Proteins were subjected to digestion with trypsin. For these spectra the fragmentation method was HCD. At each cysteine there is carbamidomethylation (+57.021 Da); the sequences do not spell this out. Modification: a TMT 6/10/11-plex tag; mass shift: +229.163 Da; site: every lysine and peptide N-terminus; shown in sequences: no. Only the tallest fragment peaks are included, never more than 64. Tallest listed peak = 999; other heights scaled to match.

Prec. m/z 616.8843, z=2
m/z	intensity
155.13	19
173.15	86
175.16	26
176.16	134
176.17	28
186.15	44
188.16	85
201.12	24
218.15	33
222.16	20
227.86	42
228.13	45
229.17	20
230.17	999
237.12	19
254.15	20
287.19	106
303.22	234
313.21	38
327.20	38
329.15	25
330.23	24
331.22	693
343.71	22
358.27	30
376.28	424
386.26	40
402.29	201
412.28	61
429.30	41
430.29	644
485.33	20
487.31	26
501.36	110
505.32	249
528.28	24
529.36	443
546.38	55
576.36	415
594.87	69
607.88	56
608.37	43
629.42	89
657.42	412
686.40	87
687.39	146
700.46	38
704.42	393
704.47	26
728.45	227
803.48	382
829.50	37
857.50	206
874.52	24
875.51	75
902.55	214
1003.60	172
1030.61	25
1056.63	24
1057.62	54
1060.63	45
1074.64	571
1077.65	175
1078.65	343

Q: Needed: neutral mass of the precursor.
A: Neutral mass: 1231.754 Da; formula: (m/z − 1.00728) × 2.

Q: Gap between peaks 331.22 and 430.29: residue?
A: Here the gap is 99.07, a match for valine (V) with its residue mass of 99.07.

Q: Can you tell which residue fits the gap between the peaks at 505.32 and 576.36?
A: The gap comes to 71.04. The residue that fits is alanine (A), residue mass 71.04.

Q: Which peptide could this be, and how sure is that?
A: TVVQAEK (confidence 0.99)

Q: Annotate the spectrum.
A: 228.13 internal-VQ; 230.17 intact tag; 303.22 a1; 327.20 internal-VVQ; 329.15 internal-QAE; 331.22 b1; 343.71 y4-H2O^2; 358.27 y1-H2O; 376.28 y1; 402.29 a2; 412.28 b2-H2O; 430.29 b2; 487.31 y2-H2O; 501.36 a3; 505.32 y2; 529.36 b3; 576.36 y3; 607.88 p-H2O^2; 608.37 p-NH3^2; 629.42 a4; 657.42 b4; 686.40 y4-H2O; 687.39 y4-NH3; 700.46 a5; 704.42 y4; 728.45 b5; 803.48 y5; 829.50 a6; 857.50 b6; 902.55 y6

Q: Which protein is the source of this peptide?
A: Adenylate kinase 2 (Ak2, Q9U915), residues 107 to 113.

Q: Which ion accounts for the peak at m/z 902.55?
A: The ion at m/z 902.55 is y6, corresponding to the last 6 residues (VVQAEK), charge 1+.